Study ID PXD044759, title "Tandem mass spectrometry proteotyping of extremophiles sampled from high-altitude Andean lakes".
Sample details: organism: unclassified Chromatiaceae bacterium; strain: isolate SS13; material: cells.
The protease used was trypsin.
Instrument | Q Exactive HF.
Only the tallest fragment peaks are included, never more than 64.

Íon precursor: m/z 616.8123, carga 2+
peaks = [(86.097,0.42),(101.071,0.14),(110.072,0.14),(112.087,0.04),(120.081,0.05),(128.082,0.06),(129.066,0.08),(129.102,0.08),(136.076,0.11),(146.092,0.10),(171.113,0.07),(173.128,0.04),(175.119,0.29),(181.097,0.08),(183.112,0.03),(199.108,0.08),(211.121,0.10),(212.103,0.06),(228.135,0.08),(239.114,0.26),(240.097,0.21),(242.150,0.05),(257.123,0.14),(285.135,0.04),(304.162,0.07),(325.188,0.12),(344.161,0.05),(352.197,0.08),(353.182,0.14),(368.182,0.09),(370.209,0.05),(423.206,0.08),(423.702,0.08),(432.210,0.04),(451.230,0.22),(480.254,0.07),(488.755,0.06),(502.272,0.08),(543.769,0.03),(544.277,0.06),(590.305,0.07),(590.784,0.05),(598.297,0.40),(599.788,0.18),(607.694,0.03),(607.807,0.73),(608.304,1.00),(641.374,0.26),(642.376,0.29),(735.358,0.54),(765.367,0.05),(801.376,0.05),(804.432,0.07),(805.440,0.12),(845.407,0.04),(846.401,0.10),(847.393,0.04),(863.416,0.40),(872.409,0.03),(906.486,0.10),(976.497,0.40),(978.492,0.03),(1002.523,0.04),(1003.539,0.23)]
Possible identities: {"QQIQHFFER": "99%"}
PTMs: none | Elemental formula: C56H81N17O15 | Mass error: +0.2 ppm | Explained intensity: 68% | Bond coverage: 7 of 8
Assigned peaks:
- 175.119: y1 +R
- 304.162: y2 +E
- 451.230: y3 +F
- 598.297: y4 +F
- 735.358: y5 +H
- 368.182: y5++
- 863.416: y6 +Q
- 432.210: y6++
- 976.497: y7 +I
- 488.755: y7++
- 257.123: b2 +QQ
- 370.209: b3 +I
- 845.407: y6-H2O
- 423.206: y6-H2O++
- 423.702: y6-NH3++
- 239.114: b2-H2O
- 240.097: b2-NH3
- 352.197: b3-H2O
- 353.182: b3-NH3
- 480.254: b4-H2O
- 765.367: b6-NH3
- 101.071: a1
- 607.807: parent-H2O++
- 608.304: parent-NH3++
- 242.150: internal QI
- 285.135: internal HF
- 86.097: Imm-L/I
- 110.072: Imm-H
- 112.087: Imm-R-NH3
- 120.081: Imm-F